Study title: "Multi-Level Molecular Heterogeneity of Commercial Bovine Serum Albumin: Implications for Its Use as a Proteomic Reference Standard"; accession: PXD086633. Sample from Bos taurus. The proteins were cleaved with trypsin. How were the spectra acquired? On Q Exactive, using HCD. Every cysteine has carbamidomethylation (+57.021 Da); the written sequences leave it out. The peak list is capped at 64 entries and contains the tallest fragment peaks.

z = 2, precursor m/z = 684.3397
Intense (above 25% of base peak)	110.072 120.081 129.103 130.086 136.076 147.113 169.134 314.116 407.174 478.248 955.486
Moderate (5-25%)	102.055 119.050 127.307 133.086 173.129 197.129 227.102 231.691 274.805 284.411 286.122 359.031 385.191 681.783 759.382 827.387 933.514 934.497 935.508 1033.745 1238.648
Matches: no peptide assigned
Precursor neutral mass: 1366.665 Da